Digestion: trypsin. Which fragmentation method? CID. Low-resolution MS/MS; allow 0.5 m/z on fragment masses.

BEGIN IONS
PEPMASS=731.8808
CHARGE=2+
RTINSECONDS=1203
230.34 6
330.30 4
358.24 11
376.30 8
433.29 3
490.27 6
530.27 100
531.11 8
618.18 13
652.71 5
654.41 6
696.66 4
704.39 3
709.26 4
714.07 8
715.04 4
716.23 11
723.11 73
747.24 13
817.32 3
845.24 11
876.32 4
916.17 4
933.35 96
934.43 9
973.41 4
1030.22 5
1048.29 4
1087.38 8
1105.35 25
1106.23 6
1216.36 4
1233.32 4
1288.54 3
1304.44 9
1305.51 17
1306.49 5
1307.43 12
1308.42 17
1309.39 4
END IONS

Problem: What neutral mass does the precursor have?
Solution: 1461.747 Da, from (m/z − 1.00728) × 2.

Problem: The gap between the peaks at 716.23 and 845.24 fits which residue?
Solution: The gap equals 129.01 and corresponds to glutamate (E), which has a residue mass of 129.04.

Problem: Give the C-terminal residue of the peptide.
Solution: Residue: lysine (K).

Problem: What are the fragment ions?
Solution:
  376.30 y1 +K(+229.16)
  490.27 y2 +N
  618.18 y3 +Q
  747.24 y4 +E
  876.32 y5 +E
  933.35 y6 +G
  1048.29 y7 +D
  1105.35 y8 +G
  530.27 b3 +(+229.16)-QGD
  716.23 b5 +GE
  845.24 b6 +E
  973.41 b7 +Q
  1087.38 b8 +N
  330.30 a1
  817.32 a6
  358.24 b1 or y1-H2O
  723.11 p-H2O²⁺
  531.11 b3+i
  934.43 y6+i
  1106.23 y8+i

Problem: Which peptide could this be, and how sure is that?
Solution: {"(+229.16)-QGDGEEQNK(+229.16)": "very strong, 99%"}

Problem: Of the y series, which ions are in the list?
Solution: y1, y2, y3, y4, y5, y6, y7 and y8.

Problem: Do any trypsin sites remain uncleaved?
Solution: Count: 0.